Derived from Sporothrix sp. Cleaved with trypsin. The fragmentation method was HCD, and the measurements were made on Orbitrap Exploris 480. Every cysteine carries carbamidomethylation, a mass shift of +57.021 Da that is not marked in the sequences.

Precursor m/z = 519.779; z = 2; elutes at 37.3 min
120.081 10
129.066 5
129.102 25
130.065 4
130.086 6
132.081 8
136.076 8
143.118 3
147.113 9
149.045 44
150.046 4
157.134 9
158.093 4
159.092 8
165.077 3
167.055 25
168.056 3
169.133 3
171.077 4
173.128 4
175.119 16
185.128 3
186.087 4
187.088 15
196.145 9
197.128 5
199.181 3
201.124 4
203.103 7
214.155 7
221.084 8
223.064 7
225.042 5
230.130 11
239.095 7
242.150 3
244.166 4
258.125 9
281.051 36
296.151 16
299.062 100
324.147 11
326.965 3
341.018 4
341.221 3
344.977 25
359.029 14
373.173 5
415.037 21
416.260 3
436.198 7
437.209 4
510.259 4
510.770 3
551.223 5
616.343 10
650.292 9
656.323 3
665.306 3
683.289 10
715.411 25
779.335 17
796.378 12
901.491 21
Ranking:
1. HWVAELQR	0.99
Modifications: none; Formula: C47H71N15O12; Theoretical neutral mass: 1037.5407 Da; Matched intensity: 17%; Backbone bonds with an ion: 5 of 7; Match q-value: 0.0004; Stretches of unproven order: A4-E5, L6-Q7
Assignments:
715.411 y6+
901.491 y7+
296.151 a2+
175.119 y1+
324.147 b2+
616.343 y5+
159.092 imm. W
158.093 y1-NH3+
510.770 precursor-H2O++
416.260 y3+